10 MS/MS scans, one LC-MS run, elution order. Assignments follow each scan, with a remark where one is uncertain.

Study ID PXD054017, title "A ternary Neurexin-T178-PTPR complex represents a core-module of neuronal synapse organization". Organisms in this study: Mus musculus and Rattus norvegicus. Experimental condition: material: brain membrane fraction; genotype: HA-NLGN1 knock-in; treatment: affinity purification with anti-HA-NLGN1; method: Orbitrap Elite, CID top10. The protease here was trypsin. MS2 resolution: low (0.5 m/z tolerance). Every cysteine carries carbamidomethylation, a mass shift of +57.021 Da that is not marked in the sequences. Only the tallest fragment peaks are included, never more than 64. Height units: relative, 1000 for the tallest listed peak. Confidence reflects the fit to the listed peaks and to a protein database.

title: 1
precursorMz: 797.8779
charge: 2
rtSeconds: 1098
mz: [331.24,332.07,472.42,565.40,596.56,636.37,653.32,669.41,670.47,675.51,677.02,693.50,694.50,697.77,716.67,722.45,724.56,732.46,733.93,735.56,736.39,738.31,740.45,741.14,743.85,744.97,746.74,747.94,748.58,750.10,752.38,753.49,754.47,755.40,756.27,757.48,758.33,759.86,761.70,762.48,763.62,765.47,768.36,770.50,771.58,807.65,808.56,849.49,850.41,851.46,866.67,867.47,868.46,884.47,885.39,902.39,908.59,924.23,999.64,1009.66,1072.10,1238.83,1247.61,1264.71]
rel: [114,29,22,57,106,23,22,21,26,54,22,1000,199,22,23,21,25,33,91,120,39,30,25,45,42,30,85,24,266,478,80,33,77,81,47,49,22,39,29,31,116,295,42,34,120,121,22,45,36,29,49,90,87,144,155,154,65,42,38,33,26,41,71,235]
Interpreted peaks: 331.24 is y3 +PSK; 596.56 is y6 +PPA; 693.50 is y7 +P; 807.65 is y8 +N; 908.59 is y9 +T; 1009.66 is y10 +T; 1238.83 is y12 +N[+0.9840]N; 677.02 is y13^2 +N; 733.93 is y14^2 +N; 472.42 is b5; 902.39 is b9; 999.64 is b10 +P; 1264.71 is b13 +PPA; 675.51 is y7-H2O; 669.41 is b7-H2O; 670.47 is b7-NH3; 770.50 is b8-H2O; 771.58 is b8-NH3; 884.47 is b9-H2O; 885.39 is b9-NH3; 1247.61 is b13-NH3; 694.50 is y7 M+1; 808.56 is y8 M+1
Assignment: GANNN[+0.9840]NTTNPPPAPSK (prob. 70%); else GANN[+0.9840]NNTTNPPPAPSK (prob. 10%); else GANNNN[+0.9840]TTNPPPAPSK (prob. 10%)
Observed mass: 1593.741 Da

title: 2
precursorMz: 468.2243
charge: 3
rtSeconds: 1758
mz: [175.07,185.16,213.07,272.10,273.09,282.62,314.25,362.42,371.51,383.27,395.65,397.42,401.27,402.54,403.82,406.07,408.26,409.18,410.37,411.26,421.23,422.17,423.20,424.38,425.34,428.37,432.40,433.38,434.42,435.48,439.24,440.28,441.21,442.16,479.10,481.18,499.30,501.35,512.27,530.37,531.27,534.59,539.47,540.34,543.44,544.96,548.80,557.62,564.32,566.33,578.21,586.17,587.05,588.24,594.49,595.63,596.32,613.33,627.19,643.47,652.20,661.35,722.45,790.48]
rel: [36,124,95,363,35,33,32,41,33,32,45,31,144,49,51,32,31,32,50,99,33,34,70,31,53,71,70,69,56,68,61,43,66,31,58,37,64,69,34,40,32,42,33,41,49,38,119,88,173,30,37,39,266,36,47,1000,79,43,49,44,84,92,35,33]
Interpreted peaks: 175.07 is y1 +R; 272.10 is y2 +P; 401.27 is y3 +E; 564.32 is y4 +Y; 661.35 is y5 +N[-17.0265]; 595.63 is y10^2; 652.20 is y11^2 +I; 213.07 is b2 +VI; 314.25 is b3 +T; 428.37 is b4 +N; 499.30 is b5 +A; 613.33 is b6 +N; 383.27 is y3-H2O; 587.05 is y10-H2O^2; 185.16 is a2; 411.26 is b4-NH3 or b8-H2O^2
Assignment: VITNANEN[-17.0265]YEPR (prob. 75%)
Observed mass: 1401.651 Da

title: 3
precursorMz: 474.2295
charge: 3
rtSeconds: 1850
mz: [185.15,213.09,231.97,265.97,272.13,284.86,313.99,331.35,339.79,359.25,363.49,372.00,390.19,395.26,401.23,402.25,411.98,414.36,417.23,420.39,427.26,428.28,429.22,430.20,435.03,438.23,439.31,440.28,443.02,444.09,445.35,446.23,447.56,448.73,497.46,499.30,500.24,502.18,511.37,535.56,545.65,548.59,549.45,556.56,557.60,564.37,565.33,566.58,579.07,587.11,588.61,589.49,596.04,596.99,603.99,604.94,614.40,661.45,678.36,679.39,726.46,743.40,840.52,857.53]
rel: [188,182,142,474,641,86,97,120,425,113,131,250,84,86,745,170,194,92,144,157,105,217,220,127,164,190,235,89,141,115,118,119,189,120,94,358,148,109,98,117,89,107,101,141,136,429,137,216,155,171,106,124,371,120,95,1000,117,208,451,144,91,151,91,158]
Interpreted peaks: 272.13 is y2 +PR; 401.23 is y3 +E; 564.37 is y4 +Y; 678.36 is y5 +N; 339.79 is y5^2; 497.46 is y8^2 +AN[+0.9840]E; 604.94 is y10^2 +TN; 661.45 is y11^2 +I; 213.09 is b2 +VI; 428.28 is b4 +TN; 499.30 is b5 +A; 614.40 is b6 +N[+0.9840]; 743.40 is b7 +E; 429.22 is b8^2 +N; 185.15 is a2; 402.25 is y3 M+1; 500.24 is b5 M+1; 565.33 is y4 M+1; 679.39 is y5 M+1
Assignment: VITNAN[+0.9840]ENYEPR (prob. 70%); else VITN[+0.9840]ANENYEPR (prob. 25%)
Observed mass: 1419.667 Da

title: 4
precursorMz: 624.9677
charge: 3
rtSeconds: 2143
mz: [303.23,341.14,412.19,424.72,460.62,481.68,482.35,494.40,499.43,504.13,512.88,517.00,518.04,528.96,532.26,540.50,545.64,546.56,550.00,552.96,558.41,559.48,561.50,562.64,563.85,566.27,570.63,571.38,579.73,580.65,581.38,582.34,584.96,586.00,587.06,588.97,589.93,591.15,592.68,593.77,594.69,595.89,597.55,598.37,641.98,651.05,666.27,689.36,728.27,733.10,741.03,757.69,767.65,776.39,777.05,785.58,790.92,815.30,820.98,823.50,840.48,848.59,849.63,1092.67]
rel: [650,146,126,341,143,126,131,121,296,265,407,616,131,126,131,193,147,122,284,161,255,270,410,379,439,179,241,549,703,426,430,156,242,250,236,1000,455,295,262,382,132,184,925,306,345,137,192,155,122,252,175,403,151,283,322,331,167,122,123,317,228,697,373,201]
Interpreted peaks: 303.23 is y2 +QR; 848.59 is y7; 424.72 is y7^2; 517.00 is y9^2 +PS; 757.69 is y13^2; 815.30 is y14^2 +D; 840.48 is b7; 512.88 is b9^2 +PS; 561.50 is b10^2 +P; 728.27 is b13^2 +FSV; 785.58 is b14^2 +D; 341.14 is b3-H2O; 566.27 is b5-H2O
Assignment: QDDPKQQPSPFSVDQR isolated at M+1 (prob. 99%)
Modified residues: none
Explained intensity: 25%
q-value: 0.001
Observed mass: 1871.881 Da (M+1 peak)

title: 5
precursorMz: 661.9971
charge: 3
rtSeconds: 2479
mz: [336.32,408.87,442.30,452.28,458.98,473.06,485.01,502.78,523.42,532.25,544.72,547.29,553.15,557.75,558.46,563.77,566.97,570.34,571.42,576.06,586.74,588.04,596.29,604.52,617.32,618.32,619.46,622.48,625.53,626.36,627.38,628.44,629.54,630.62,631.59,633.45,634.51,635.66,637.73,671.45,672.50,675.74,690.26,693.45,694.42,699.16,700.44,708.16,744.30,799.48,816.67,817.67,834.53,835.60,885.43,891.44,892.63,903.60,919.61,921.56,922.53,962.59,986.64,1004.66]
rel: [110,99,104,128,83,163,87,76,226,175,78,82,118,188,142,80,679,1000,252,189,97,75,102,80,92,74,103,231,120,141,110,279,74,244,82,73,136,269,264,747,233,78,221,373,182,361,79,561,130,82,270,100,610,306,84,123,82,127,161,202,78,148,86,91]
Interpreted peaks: 570.34 is y5; 671.45 is y6 +T; 834.53 is y7 +Y; 921.56 is y8 +S; 547.29 is y10^2 +AT; 622.48 is b5; 693.45 is b6 +A; 891.44 is b8 +PT; 962.59 is b9 +A; 532.25 is b10^2 +T; 576.06 is b11^2 +S; 708.16 is b13^2 +YT; 502.78 is y9-H2O^2; 442.30 is b4-NH3; 566.97 is b11-H2O^2; 699.16 is b13-H2O^2; 571.42 is y5 M+1; 672.50 is y6 M+1; 694.42 is b6 M+1; 835.60 is y7 M+1; 892.63 is b8 M+1; 922.53 is y8 M+1
Assignment: KN[+0.9840]NTYAPTATSYTPNLAR (prob. 55%); else KNN[+0.9840]TYAPTATSYTPNLAR (prob. 40%)
Observed mass: 1982.969 Da

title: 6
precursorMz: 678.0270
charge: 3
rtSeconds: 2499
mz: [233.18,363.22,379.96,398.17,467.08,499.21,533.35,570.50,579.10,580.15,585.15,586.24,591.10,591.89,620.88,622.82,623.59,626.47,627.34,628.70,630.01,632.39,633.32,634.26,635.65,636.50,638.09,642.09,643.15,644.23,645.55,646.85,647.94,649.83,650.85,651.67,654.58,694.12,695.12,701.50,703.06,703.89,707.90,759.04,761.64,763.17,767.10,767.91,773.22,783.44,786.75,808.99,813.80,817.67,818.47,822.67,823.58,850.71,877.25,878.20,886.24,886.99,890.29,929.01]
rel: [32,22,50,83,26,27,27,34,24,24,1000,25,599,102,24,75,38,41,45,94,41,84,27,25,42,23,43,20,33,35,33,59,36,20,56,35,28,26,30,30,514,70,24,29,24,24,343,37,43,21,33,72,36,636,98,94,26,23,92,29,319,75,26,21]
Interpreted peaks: 533.35 is y4; 632.39 is y5 +V; 890.29 is y7 +EE; 703.06 is y11^2; 767.10 is y12^2 +K; 817.67 is y13^2 +T; 886.24 is y14^2 +H; 591.10 is y14^3; 628.70 is y15^3 +I; 398.17 is b3 +FIH; 499.21 is b4 +T; 627.34 is b5 +K; 233.18 is a2; 877.25 is y14-H2O^2 or y14-NH3^2; 633.32 is y5 M+1
Assignment: FIHTKPNRFEEVAWTR isolated at M+1 (prob. 99%)
Modified residues: none
Explained intensity: 51%
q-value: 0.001
Observed mass: 2031.059 Da (M+1 peak)

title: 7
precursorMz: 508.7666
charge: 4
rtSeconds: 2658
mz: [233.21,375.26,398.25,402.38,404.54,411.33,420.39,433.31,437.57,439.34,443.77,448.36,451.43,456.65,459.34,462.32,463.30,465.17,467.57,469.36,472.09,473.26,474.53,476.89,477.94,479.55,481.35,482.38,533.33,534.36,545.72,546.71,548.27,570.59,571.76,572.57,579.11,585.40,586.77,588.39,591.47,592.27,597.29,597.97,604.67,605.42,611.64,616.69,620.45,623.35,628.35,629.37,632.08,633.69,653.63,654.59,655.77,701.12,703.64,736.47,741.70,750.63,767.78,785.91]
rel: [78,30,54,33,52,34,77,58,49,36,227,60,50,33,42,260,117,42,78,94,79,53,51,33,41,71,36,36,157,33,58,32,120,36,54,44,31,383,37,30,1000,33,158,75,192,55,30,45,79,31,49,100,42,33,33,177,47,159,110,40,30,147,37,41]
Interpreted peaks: 462.32 is y3 +WTR; 533.33 is y4 +A; 597.29 is y9^2; 654.59 is y10^2 +N[+0.9840]; 703.64 is y11^2 +P; 469.36 is y11^3; 591.47 is y14^3 +HTK; 629.37 is y15^3 +I; 398.25 is b3 +FIH; 701.12 is b11^2; 750.63 is b12^2 +V; 585.40 is y14-H2O^3; 233.21 is a2; 534.36 is y4 M+1
Assignment: FIHTKPN[+0.9840]RFEEVAWTR (prob. 95%)
Modified residues: deamidation on N7
Precursor error: +2.3 ppm
Explained intensity: 51%
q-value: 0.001
Observed mass: 2031.037 Da

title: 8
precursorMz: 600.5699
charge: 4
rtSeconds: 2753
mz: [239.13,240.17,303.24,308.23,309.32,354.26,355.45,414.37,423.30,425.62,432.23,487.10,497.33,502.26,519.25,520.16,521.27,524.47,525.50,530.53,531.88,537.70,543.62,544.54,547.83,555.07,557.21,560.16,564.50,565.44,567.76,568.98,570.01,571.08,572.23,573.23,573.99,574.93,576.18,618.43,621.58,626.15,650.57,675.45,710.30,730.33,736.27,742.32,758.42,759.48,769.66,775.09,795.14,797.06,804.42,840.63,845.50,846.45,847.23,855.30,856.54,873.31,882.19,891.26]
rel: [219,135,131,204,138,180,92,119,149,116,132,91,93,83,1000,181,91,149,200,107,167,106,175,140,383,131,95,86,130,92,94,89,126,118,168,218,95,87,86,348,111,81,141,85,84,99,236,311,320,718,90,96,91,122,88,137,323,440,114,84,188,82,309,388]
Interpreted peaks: 303.24 is y2 +QR; 432.23 is y3 +E; 519.25 is y4 +S; 618.43 is y5 +V; 797.06 is b15^2; 840.63 is b16^2 +S; 891.26 is b17^2 +T; 882.19 is b17-H2O^2; 742.32 is y20^3 or b21^3; 520.16 is y4 M+1
Assignment: SSPTDKHTLVKGIIDSTVSEQR isolated at M+1 (prob. 85%)
Modified residues: none
Explained intensity: 27%
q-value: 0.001
Observed mass: 2398.250 Da (M+1 peak)

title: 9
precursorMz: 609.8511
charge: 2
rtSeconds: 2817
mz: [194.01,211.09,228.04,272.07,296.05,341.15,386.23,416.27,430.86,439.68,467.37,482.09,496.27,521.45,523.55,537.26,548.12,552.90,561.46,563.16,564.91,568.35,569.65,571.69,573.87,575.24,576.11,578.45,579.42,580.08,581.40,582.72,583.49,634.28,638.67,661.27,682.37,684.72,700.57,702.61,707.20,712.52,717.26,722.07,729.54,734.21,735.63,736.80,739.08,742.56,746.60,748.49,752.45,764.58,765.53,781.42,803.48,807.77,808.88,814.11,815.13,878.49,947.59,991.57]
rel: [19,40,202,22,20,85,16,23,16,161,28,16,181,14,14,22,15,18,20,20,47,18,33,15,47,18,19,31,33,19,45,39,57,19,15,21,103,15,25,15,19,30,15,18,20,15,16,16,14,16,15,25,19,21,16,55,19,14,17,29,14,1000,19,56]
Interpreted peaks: none
Assignment: no confident match
Observed mass: 1217.688 Da

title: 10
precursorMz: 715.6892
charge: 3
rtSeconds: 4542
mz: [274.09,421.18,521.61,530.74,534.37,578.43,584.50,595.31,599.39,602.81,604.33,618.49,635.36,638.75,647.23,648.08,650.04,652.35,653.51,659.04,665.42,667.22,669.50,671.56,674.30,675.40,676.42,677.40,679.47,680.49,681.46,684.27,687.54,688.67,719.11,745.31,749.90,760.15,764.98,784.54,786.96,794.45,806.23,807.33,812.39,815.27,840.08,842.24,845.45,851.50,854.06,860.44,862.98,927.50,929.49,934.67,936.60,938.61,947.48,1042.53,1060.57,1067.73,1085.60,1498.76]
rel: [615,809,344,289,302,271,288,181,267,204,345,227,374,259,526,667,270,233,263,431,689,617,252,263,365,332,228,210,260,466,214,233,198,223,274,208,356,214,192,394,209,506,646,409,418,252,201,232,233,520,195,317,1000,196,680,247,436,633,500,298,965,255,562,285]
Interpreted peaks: 274.09 is y3 +PSA; 421.18 is y4 +F; 534.37 is y5 +I; 794.45 is y7 +FL; 851.50 is y8 +G; 938.61 is y9 +S; 1085.60 is y10 +F; 674.30 is b6; 745.31 is b7 +A; 860.44 is b8 +D; 947.48 is b9 +S; 1060.57 is b10 +I; 530.74 is b10^2; 604.33 is b11^2 +F; 648.08 is b12^2 +S; 1498.76 is b14 +GF; 749.90 is b14^2; 806.23 is b15^2 +L; 862.98 is b16^2 +I; 936.60 is b17^2 +F; 1042.53 is b10-H2O; 595.31 is b11-H2O^2; 638.75 is b12-H2O^2; 854.06 is b16-H2O^2; 927.50 is b17-H2O^2
Assignment: IYQGT[-18.0106]EADSIFSGFLIFPSA (prob. 30%); else IYQGTE[-18.0106]ADSIFSGFLIFPSA (prob. 25%); else IYQGTEAD[-18.0106]SIFSGFLIFPSA (prob. 20%)
Observed mass: 2144.046 Da